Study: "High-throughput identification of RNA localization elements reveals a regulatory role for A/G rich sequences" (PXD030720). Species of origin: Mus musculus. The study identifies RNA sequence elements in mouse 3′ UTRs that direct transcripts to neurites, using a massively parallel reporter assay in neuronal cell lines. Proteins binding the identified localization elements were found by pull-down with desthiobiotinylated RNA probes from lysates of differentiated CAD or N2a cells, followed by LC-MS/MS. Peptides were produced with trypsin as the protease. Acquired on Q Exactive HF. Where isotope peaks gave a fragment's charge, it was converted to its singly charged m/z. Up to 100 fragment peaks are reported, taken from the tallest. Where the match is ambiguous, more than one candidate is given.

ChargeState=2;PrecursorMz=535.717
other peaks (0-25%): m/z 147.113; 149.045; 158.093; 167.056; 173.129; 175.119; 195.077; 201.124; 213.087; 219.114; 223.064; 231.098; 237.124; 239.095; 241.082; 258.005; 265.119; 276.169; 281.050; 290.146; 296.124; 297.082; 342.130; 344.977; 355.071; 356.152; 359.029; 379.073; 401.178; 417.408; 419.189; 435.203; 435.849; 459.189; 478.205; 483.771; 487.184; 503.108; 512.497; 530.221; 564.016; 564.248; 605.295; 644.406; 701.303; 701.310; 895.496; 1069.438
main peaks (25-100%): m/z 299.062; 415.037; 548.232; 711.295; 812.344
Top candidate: EETYEEDR
Certainty: confident
Close rivals: -
Theoretical neutral mass: 1069.4200 Da | Source protein: Heterogeneous nuclear ribonucleoprotein L-like (Hnrnpll, Q921F4) | Residues the ladder does not order: none
What each peak is: 175.119 is y(1); 290.146 is y(2); 419.189 is y(3); 548.232 is y(4); 711.295 is y(5); 356.152 is y(5)^2; 812.344 is y(6); 158.093 is y(1)-NH3; 401.178 is y(3)-H2O; 530.221 is y(4)-H2O; 241.082 is b(2)-H2O; 342.130 is b(3)-H2O; 231.098 is a(2); 237.124 is internal TY-CO; 265.119 is internal TY